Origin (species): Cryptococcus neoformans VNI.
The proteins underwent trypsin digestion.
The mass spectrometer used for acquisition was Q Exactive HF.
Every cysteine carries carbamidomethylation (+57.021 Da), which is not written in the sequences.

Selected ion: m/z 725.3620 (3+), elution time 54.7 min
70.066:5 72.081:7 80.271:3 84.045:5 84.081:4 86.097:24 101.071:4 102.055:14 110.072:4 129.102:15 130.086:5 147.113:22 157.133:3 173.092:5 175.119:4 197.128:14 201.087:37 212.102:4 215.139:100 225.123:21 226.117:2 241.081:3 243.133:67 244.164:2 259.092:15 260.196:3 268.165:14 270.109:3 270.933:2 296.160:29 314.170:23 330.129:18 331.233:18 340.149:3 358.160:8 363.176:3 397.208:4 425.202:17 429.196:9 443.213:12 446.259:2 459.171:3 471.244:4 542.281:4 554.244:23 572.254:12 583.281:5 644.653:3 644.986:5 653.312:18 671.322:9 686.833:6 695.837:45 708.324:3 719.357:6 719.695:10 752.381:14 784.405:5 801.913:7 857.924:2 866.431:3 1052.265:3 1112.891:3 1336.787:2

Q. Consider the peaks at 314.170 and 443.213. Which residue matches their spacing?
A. The match is glutamate (E): gap 129.043, residue mass 129.043.

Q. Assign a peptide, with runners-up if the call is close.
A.
#1 ELAEEVLPQHHTGASEDALK, 98%

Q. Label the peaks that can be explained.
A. 147.11 is y1; 260.20 is y2; 331.23 is y3; 446.26 is y4; 583.28 is y11^2+; 695.84 is y13^2+; 752.38 is y14^2+; 801.91 is y15^2+; 866.43 is y16^2+; 644.65 is y18^3+; 243.13 is b2; 314.17 is b3; 443.21 is b4; 572.25 is b5; 671.32 is b6; 784.41 is b7; 129.10 is y1-H2O; 130.09 is y1-NH3; 686.83 is y13-H2O^2+; 857.92 is y16-NH3^2+; 225.12 is b2-H2O; 296.16 is b3-H2O; 425.20 is b4-H2O; 554.24 is b5-H2O; 653.31 is b6-H2O; 102.06 is a1; 215.14 is a2; 719.36 is parent-H2O^3+; 173.09 is internal-AE-CO; 201.09 is internal-AE; 226.12 is internal-PQ; 241.08 is internal-EE-H2O; 259.09 is internal-EE; 330.13 is internal-AEE; 340.15 is internal-EEV-H2O; 358.16 is internal-EEV; 363.18 is internal-PQH; 429.20 is internal-AEEV; 471.24 is internal-EEVL; 70.07 is immonium P; 72.08 is immonium V; 84.05 is immonium E-H2O; 84.08 is immonium K-NH3; 86.10 is immonium L/I; 101.07 is immonium Q; 110.07 is immonium H; 644.99 is y18^3+ iso1; 719.70 is parent-H2O^3+ iso1